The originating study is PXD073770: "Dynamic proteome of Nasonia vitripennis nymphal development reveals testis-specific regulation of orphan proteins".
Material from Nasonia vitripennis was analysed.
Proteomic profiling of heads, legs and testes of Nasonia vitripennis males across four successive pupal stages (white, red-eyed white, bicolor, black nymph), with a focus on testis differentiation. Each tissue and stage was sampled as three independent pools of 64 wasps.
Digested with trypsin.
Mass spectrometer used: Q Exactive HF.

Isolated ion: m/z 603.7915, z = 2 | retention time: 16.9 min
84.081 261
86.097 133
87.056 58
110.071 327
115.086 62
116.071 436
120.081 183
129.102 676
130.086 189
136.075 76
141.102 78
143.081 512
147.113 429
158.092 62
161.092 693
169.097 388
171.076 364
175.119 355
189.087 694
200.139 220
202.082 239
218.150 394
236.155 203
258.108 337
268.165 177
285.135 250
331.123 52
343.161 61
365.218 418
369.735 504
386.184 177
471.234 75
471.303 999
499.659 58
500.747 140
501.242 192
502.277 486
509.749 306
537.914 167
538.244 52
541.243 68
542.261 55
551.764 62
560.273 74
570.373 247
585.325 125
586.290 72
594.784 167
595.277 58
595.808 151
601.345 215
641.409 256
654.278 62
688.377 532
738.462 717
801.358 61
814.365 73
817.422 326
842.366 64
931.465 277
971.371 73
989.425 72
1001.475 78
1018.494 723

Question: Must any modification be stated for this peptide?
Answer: Modifications to report: none.

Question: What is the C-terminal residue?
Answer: Residue: lysine (K).

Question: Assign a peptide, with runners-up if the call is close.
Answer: STSNESVHFAK - 99%

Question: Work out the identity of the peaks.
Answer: immonium K-NH3 at 84.08, immonium N at 87.06, immonium H at 110.07, immonium F at 120.08, y1-H2O at 129.10, y1-NH3 at 130.09, y1 at 147.11, a2 at 161.09, b2-H2O at 171.08, b2 at 189.09, y2-H2O at 200.14, internal-SN at 202.08, y2 at 218.15, b3-H2O at 258.11, internal-HF at 285.14, internal-SNE at 331.12, y3 at 365.22, internal-SVHF at 471.23, y9-H2O^2 at 500.75, y9-NH3^2 at 501.24, y4 at 502.28, y9^2 at 509.75, y10-NH3^2 at 551.76, y10^2 at 560.27, prec-H2O^2 at 594.78, prec-NH3^2 at 595.28, y5 at 601.35, y6 at 688.38, a8 at 814.37, y7 at 817.42, b8 at 842.37, y8 at 931.47, b9 at 989.43, y9-NH3 at 1001.48, y9 at 1018.49

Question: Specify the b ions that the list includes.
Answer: b2, b8 and b9.

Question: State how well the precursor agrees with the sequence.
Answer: Theoretical m/z 603.7911; mass error +0.6 ppm.

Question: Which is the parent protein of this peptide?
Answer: Choline/carnitine acyltransferase domain-containing protein (A0A7M7H5K0), residues 584 to 594 (not unique: other genes encoding it, 3).

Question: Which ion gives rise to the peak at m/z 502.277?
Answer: The identity of the m/z 502.277 peak is y4: the last 4 residues (HFAK), charge 1+.